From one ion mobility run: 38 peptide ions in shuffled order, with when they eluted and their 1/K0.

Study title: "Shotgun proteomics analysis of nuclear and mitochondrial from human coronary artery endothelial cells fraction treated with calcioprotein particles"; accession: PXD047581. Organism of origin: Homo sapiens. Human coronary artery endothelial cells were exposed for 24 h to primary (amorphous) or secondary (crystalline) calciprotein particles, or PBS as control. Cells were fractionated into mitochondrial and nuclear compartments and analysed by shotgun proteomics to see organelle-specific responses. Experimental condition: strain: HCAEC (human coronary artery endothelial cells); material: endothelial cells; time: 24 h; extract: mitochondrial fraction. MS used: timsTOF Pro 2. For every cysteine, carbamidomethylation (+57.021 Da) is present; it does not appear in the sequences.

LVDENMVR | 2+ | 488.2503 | 15.0 min | 0.824
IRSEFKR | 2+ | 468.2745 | 7.1 min | 0.810
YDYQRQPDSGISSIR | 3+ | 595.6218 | 17.3 min | 0.820
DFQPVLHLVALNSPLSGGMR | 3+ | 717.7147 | 49.2 min | 0.866
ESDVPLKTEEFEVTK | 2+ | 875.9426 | 25.2 min | 1.072
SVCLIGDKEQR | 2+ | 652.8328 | 11.8 min | 0.979
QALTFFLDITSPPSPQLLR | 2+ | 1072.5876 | 52.2 min | 1.235
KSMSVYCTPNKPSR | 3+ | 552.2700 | 8.8 min | 0.811
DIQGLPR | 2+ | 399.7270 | 16.4 min | 0.756
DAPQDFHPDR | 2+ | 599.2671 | 10.3 min | 0.885
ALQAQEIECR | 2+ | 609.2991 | 13.5 min | 0.897
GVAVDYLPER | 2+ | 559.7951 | 24.2 min | 0.873
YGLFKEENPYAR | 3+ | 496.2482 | 21.9 min | 0.825
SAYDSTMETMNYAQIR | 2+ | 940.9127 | 30.9 min | 1.103
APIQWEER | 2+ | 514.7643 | 17.1 min | 0.849
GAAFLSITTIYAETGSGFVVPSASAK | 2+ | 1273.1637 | 51.0 min | 1.348
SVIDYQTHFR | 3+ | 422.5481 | 18.9 min | 0.755
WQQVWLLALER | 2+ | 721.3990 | 48.5 min | 0.979
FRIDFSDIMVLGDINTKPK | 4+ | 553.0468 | 48.4 min | 0.866
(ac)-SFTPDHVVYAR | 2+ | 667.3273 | 25.7 min | 0.963
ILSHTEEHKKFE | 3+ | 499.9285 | 7.6 min | 0.785
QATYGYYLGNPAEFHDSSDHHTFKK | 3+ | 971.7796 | 21.8 min | 1.034
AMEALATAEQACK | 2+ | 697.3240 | 18.3 min | 0.953
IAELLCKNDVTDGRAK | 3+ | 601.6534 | 29.2 min | 0.883
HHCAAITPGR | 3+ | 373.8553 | 7.0 min | 0.738
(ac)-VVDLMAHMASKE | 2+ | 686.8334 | 45.9 min | 0.983
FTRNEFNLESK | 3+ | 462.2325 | 16.0 min | 0.746
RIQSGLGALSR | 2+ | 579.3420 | 13.4 min | 0.901
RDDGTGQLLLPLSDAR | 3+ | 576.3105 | 33.9 min | 0.800
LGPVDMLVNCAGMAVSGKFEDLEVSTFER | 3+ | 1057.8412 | 51.9 min | 1.087
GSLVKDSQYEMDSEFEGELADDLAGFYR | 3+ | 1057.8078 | 49.9 min | 1.055
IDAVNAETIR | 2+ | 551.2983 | 17.3 min | 0.868
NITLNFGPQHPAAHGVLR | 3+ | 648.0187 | 26.2 min | 0.865
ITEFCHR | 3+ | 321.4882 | 8.3 min | 0.668
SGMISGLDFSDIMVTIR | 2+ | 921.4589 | 51.6 min | 1.128
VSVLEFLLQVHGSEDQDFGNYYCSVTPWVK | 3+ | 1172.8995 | 52.4 min | 1.108
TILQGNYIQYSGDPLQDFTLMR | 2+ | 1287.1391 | 51.0 min | 1.306
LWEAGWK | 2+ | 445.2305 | 24.0 min | 0.757